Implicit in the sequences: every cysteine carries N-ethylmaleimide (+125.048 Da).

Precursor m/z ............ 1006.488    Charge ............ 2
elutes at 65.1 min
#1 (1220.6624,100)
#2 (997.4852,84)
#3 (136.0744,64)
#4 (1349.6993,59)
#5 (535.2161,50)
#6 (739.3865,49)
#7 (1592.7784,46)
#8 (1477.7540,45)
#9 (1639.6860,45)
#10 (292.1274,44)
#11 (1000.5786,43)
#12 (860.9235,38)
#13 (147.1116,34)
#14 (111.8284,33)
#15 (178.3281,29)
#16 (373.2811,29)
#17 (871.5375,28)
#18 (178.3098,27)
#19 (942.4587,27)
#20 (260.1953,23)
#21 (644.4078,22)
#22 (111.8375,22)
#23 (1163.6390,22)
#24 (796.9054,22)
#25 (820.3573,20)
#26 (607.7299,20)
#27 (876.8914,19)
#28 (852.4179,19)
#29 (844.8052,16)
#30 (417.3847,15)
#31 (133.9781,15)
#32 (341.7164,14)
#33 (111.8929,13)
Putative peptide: AGYQDQEGYENLRDLLK (prob. 99%)
Calculated mass: 2010.9647 Da; Protein match: Protein transport protein SEC23 (FGENESH: predicted gene_2.157, A0A0K3C8Z8); Residues: 672-688; Residues whose order the peaks leave open: A1-G2, N11-L12, R13-D14
Fragment ions:
#1 (1220.6624,100) <y10>
#2 (997.4852,84) <precursor-18^2>
#3 (136.0744,64) <Imm-Y>
#4 (1349.6993,59) <y11>
#5 (535.2161,50) <b5>
#6 (739.3865,49) <y12^2>
#7 (1592.7784,46) <y13>
#8 (1477.7540,45) <y12>
#9 (1639.6860,45) <b14>
#10 (292.1274,44) <b3>
#11 (1000.5786,43) <y8>
#12 (860.9235,38) <y14^2>
#13 (147.1116,34) <y1>
#14 (111.8284,33) <none>
#15 (178.3281,29) <none>
#16 (373.2811,29) <y3>
#17 (871.5375,28) <y7>
#18 (178.3098,27) <none>
#19 (942.4587,27) <y15^2>
#20 (260.1953,23) <y2>
#21 (644.4078,22) <y5>
#22 (111.8375,22) <none>
#23 (1163.6390,22) <y9>
#24 (796.9054,22) <y13^2>
#25 (820.3573,20) <b14^2>
#26 (607.7299,20) <none>
#27 (876.8914,19) <b15^2>
#28 (852.4179,19) <y14-17^2>
#29 (844.8052,16) <none>
#30 (417.3847,15) <none>
#31 (133.9781,15) <none>
#32 (341.7164,14) <none>
#33 (111.8929,13) <none>

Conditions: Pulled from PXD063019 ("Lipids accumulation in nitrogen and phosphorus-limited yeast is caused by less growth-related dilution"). The study covers Yarrowia lipolytica and Rhodotorula toruloides. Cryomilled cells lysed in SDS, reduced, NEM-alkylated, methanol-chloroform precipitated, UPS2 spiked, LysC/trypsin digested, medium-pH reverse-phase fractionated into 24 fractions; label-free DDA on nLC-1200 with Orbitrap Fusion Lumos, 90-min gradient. Recorded for this sample: strain: IFO0880; material: cells; method: label-free data-dependent acquisition, Orbitrap Fusion Lumos. Digestion protease: trypsin. Fragment ions were generated by HCD.